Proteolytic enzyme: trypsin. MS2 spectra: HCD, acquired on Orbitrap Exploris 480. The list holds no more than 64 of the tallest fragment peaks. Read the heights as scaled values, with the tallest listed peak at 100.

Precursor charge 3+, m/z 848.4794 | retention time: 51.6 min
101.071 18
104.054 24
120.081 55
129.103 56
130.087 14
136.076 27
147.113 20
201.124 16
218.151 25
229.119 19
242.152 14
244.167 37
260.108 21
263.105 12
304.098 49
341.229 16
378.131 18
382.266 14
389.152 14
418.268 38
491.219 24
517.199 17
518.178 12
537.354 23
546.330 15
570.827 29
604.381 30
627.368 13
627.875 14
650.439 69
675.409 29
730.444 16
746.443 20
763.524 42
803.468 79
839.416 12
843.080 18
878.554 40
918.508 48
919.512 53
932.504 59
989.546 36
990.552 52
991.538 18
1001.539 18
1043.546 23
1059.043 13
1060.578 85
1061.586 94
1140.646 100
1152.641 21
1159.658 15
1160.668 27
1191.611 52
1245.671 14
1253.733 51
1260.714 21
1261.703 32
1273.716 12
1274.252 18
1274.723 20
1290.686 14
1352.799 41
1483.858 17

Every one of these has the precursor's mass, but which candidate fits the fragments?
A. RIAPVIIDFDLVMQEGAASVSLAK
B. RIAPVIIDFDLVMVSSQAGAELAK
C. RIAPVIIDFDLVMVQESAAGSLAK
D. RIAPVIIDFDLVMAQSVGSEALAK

Best fit: A
Matches among the b and y ions: 22 for A, 17 for B, 19 for C and 18 for D.

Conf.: good
Fragment annotation: b10 = 1140.646; y11 iso1 = 1061.586; y11 = 1060.578; y9 = 803.468; b6 = 650.439; y10 = 932.504; y1-H2O = 129.103; Imm-F = 120.081; y12 = 1191.611; b11 = 1253.733; b7 = 763.524; b12 = 1352.799; b8 = 878.554; y4 = 418.268; b10(2+) = 570.827; y7 = 675.409; y2 = 218.151; internal-IDFD = 491.219; Imm-M = 104.054; b5 = 537.354; y11-NH3 = 1043.546; internal-MQ = 260.108; y8 = 746.443; y1 = 147.113; internal-ID = 229.119; internal-DFD = 378.131; Imm-Q = 101.071; b13 = 1483.858; y2-NH3 = 201.124; b3 = 341.229; internal-MQE = 389.152; y13 = 1290.686; b11(2+) iso1 = 627.875; b7(2+) = 382.266; y1-NH3 = 130.087; b11(2+) = 627.368; internal-DF = 263.105
Likely also present: DMGMTVAAGMAIQVTAK (2+, m/z 847.92): b3 = 304.098; y5 = 546.330; y9 = 918.508; y10 = 989.546; y12 = 1159.658